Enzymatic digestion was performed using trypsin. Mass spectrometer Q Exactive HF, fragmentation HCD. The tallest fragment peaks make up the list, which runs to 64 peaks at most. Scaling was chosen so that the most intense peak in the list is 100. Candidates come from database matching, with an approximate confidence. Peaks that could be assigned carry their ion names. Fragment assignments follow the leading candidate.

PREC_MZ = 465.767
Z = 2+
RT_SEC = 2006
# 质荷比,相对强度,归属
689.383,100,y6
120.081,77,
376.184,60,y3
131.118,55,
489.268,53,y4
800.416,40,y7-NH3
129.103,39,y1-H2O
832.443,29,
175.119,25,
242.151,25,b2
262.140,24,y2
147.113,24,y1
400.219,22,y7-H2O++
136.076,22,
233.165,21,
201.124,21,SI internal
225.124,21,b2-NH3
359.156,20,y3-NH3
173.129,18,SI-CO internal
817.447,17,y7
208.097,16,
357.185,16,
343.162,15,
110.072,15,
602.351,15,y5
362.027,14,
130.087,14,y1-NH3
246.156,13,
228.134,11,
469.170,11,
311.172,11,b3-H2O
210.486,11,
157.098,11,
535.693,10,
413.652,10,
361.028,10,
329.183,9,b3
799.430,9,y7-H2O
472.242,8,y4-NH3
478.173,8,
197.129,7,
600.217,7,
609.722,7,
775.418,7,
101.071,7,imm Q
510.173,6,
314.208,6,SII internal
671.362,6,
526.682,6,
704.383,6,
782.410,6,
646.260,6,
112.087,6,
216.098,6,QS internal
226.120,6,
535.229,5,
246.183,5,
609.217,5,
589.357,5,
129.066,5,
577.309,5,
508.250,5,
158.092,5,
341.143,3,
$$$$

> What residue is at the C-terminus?
Lysine (K)

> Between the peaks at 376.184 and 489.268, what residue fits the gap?
The gap comes to 113.084. The residue that fits is leucine or isoleucine (L/I), residue mass 113.084.

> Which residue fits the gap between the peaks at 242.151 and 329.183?
The gap is 87.032, which matches serine (S), residue mass 87.032.

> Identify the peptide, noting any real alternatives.
IQSIINDK - high
Probably co-isolated: VGADTIEVK, 2+, precursor 466.26. Ions: 157.098 is b2, 228.134 is b3, 246.183 is y2, 343.162 is b4, 589.357 is y5, 704.383 is y6, 775.418 is y7, 832.443 is y8